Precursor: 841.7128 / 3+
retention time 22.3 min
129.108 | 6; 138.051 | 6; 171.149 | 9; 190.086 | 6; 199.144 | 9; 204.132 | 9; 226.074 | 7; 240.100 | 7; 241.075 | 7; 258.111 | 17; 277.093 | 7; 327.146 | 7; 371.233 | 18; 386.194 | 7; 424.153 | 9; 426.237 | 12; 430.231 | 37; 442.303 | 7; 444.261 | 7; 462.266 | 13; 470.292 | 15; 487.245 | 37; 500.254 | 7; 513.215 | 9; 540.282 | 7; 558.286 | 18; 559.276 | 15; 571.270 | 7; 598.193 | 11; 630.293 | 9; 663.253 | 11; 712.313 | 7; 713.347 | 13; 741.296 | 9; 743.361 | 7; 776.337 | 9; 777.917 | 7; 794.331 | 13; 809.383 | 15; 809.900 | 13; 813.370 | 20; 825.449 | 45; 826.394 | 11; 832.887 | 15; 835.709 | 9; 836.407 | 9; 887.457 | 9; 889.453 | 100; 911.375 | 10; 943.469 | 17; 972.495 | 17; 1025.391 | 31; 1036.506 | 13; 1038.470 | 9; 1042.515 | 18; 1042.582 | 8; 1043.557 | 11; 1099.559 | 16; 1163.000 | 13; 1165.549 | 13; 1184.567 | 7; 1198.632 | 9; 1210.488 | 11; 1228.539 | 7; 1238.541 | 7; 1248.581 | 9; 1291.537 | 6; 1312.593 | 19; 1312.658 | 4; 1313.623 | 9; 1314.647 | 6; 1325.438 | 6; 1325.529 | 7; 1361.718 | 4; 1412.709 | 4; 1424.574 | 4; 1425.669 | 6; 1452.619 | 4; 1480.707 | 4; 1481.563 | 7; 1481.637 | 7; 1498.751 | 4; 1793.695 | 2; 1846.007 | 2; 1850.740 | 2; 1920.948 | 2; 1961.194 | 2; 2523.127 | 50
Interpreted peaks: 204.132 = y2 | 430.231 = y4 | 487.245 = y5 | 558.286 = y6 | 1025.391 = y10 | 1210.488 = y12 | 663.253 = y13 2+ | 1424.574 = y14 | 1481.563 = y15 | 741.296 = y15 2+ | 1163.000 = y24 2+ | 199.144 = b2 | 470.292 = b5 | 943.469 = b10 | 1099.559 = b12 | 1198.632 = b13 | 1498.751 = b16 | 540.282 = y6-H2O | 813.370 = y9-H3PO4 | 1480.707 = b16-H2O | 171.149 = a2 | 442.303 = a5 | 835.709 = p-H2O 3+ | 2523.127 = p
Hits:
* VVTGLSAEEGVGVDGQNGS[+79.9663]EAGPEGK, 99%
Formula: C100H164N29O45P; Bonds covered: 12 of 25; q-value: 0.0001; Measured neutral mass: 2522.117 Da; Order not shown by the fragments: T3-L5, S6-G10, G15-Q16, N17-E20, P23-E24, G25-K26

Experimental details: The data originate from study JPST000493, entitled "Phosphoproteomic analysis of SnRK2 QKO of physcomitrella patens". Conditions of this sample: organism: Physcomitrella patens. enzyme=trypsin. The instrument was TripleTOF 5600.